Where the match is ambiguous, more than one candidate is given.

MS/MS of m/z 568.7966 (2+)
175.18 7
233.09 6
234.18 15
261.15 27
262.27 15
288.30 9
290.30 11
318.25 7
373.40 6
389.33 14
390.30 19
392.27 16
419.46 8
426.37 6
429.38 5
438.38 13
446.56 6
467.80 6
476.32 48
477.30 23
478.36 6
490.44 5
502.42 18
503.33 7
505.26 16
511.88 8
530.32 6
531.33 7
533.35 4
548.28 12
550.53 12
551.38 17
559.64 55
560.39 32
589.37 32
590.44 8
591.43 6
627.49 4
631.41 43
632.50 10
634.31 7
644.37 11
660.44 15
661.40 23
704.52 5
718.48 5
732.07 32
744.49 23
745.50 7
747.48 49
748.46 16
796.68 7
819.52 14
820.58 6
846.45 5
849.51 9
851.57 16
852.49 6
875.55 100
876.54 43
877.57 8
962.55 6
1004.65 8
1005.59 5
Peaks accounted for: y1 (175.18); y2 (288.30); y3 (419.46); y4 (476.32); y5 (589.37); y6 (660.44); y7 (747.48); y8 (875.55); y8(2+) (438.38); y9(2+) (511.88); b3 (390.30); b4 (477.30); b5 (548.28); b6 (661.40); b7 (718.48); b8 (849.51); b9 (962.55); y9-H2O (1004.65); b5-H2O (530.32); b5-NH3 (531.33); b6-NH3 (644.37); a2 (234.18); precursor-H2O(2+) (559.64); b4+i (478.36); y5+i (590.44); y7+i (748.46); y8+i (876.54)
ID: NFQSALGMLR
Estimated probability: 99%
Mods: none
Formula: C49H81N15O14S
Monoisotopic mass: 1135.5808 Da
Precursor error: -1.9 ppm
Intensity explained: 56%
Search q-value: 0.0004
Order taken from the database: none

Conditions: Organisms in this study: Bathymodiolus thermophilus and Bathymodiolus azoricus. Experimental condition: material: gill tissue. enzyme=trypsin. Fragment masses are of low resolution, good to about 0.5 m/z.